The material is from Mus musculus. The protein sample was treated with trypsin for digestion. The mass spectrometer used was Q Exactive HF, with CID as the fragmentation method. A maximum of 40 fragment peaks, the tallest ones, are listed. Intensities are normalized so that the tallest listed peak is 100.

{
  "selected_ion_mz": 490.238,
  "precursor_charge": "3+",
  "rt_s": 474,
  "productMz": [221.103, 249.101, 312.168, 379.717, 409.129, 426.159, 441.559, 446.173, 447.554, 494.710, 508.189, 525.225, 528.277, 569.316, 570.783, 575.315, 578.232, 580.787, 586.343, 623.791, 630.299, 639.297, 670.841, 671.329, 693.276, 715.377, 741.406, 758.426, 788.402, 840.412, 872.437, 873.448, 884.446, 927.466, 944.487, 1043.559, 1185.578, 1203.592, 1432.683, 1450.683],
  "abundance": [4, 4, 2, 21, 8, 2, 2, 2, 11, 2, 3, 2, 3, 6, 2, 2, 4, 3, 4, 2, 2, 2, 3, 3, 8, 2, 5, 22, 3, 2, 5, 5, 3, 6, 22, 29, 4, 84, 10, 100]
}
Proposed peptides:
1. QHC(+57.02)VADTATRPGR (0.99)
Formula: C58H97N23O20S; Monoisotopic mass: 1467.7001 Da; Intensity explained: 61%; Bonds covered: 7 of 12; From protein: Prolyl 3-hydroxylase 3 (P3h3, Q8CG70); Location: 291-303; Protein's organism: Mus musculus; Precursor neutral mass: 1467.692 Da; Order not fixed by the main ion series: T7-A8, T9-R13
Interpreted peaks: 249.101 b2-NH3 | 312.168 y3-NH3 | 379.717 y7 2+ | 409.129 b3-NH3 | 426.159 b3 | 446.173 internal C(+57.02)VAD | 447.554 y12 3+ | 525.225 b4 | 569.316 y5-NH3 | 586.343 y5 | 639.297 b12-NH3 2+ | 693.276 b6-H2O | 741.406 y7-NH3 | 758.426 y7 | 873.448 y8 | 927.466 y9-NH3 | 944.487 y9 | 1043.559 y10 | 1185.578 y11-H2O | 1203.592 y11